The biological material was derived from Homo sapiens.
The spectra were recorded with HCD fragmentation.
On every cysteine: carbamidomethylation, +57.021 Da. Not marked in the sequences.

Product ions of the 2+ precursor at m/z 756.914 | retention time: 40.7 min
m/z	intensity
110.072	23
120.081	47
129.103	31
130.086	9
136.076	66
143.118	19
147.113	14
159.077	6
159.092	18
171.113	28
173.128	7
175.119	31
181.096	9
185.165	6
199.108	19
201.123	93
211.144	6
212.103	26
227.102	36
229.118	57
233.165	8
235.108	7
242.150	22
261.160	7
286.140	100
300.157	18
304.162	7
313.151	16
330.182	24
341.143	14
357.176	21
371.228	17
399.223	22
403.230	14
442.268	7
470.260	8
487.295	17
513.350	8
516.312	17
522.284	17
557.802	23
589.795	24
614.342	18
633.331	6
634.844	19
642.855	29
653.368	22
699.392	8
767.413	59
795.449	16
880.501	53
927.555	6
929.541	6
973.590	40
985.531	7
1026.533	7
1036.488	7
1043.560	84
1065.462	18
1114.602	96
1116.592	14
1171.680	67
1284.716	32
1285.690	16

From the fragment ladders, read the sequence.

In neutral form, the 2+ precursor at m/z 756.914 has a mass of 1511.813 Da.

y ions, from the C-terminus, starting at water plus a proton (19.018):
y1 175.119: +156.101 = R
y2 304.162: +129.043 = E
y3 403.230: +99.068 = V
y4 516.312: +113.082 = L/I
y5 653.368: +137.056 = H
y6 767.413: +114.045 = N
y7 880.501: +113.088 = L/I
y8 1043.560: +163.059 = Y
y9 1114.602: +71.042 = A
y11 1284.716: +170.114 = perhaps A + V, or G + L/I (order unknown)
End of the y ladder to MH+: 228.10 = perhaps D + L/I, or E + V, or M + P, or N + N (order unknown)

b series | from N-terminus | start H+ (1.007):
b2 229.118: +228.111 = perhaps D + L/I, or E + V, or M + P (order unknown)
b3 286.140: +57.022 = G
b4 399.223: +113.083 = L/I
b5 470.260: +71.037 = A
b6 633.331: +163.071 = Y

From these steps alone: <gap 228.111>GLAYLNHLVER. I and L are not distinguished.

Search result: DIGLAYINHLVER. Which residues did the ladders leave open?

DI weighs 228.111, for the gap of 228.111.
Total: 1511.810 Da calculated, 1511.813 Da from the precursor.

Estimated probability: 0.99
Peaks accounted for:
- y1, 175.119
- y2, 304.162
- y3, 403.230
- y4, 516.312
- y5, 653.368
- y6, 767.413
- y7, 880.501
- y8, 1043.560
- y8^2+, 522.284
- y9, 1114.602
- y9^2+, 557.802
- y10^2+, 614.342
- y11, 1284.716
- y11^2+, 642.855
- y12^2+, 699.392
- b2, 229.118
- b3, 286.140
- b4, 399.223
- b5, 470.260
- b6, 633.331
- y8-17, 1026.533
- a2, 201.123
- a4, 371.228
- a5, 442.268
- int IG-28, 143.118
- int IG, 171.113
- int AY, 235.108
- int GLA, 242.150
- imm(H), 110.072
- imm(Y), 136.076